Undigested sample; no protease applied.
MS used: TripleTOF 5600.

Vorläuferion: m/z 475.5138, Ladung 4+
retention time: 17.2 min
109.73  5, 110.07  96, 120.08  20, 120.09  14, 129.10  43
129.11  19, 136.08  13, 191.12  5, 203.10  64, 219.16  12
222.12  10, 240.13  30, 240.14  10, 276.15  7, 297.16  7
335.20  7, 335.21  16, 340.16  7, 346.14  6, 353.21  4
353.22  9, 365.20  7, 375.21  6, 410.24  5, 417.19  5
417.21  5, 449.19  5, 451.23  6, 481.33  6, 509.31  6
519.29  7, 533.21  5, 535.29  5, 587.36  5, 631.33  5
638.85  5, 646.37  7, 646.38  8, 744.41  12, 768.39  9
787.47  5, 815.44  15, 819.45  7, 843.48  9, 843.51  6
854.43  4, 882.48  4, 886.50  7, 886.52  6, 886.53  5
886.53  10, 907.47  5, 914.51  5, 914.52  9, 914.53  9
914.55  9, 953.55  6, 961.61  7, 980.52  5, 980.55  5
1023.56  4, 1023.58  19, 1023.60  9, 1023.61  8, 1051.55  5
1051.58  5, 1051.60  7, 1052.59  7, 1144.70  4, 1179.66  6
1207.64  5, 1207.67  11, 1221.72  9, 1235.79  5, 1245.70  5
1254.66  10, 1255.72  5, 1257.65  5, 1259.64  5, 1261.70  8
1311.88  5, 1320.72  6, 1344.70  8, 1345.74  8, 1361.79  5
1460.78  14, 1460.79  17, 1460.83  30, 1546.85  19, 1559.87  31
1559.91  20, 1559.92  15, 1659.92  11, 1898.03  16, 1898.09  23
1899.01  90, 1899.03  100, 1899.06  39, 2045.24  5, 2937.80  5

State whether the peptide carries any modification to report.
Yes (cyclisation to pyroglutamate on the N-terminus).

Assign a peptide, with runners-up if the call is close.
{"[Gln->pyro-Glu]-QKIGVHAFQQRLAVHPS": "99%"}

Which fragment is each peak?
1899.03 precursor; 110.07 immonium H; 203.10 y(2); 1559.87 b(14); 1460.83 b(13); 240.13 b(2); 120.08 immonium F; 1546.85 y(14); 335.21 b(3)-H2O; 1659.92 y(15); 222.12 b(2)-H2O; 353.22 b(3); 646.37 b(6); 365.20 int. GVHA; 340.16 y(3); 509.31 b(5); 410.24 b(4); 638.85 b(11)++; 1259.64 b(11)-NH3

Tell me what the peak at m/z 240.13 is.
The ion at m/z 240.13 is b(2), corresponding to the first 2 residues (QK), charge 1+.